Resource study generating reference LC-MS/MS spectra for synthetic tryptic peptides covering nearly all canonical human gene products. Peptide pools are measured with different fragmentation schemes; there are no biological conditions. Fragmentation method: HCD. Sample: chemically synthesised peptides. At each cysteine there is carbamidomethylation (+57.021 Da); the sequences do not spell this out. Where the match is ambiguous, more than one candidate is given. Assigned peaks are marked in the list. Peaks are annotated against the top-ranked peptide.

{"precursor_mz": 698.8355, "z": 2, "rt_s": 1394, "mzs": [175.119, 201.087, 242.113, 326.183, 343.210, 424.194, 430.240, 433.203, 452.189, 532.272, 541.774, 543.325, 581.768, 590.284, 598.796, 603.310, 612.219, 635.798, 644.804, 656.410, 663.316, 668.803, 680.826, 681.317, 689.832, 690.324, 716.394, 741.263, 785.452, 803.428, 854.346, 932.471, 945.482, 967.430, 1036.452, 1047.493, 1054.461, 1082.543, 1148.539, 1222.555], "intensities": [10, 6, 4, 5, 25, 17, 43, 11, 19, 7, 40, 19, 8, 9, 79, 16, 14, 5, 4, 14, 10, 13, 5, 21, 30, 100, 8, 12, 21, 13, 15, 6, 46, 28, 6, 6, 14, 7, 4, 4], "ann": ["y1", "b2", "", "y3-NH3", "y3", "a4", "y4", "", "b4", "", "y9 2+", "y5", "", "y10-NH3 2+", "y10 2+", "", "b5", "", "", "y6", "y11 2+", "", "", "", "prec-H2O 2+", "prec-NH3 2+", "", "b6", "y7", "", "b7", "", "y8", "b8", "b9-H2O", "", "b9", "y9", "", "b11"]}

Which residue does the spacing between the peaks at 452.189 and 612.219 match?
A difference of 160.030 is observed; it matches cysteine (C) with carbamidomethylation, residue mass 160.031.

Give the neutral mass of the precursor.
The neutral mass is 1395.656 Da, from (m/z − 1.00728) × 2.

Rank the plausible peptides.
* AENHCELLSPAR (prob. 0.99)

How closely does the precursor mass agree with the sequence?
The calculated m/z is 698.8355, so the error is 0.0 ppm.

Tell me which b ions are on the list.
b2, b4, b5, b6, b7, b8, b9 and b11.

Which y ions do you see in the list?
y1, y3, y4, y5, y6, y7, y8, y9, y10 and y11.

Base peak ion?
What appears at m/z 690.324 is prec-NH3 2+, namely the whole peptide after loss of ammonia.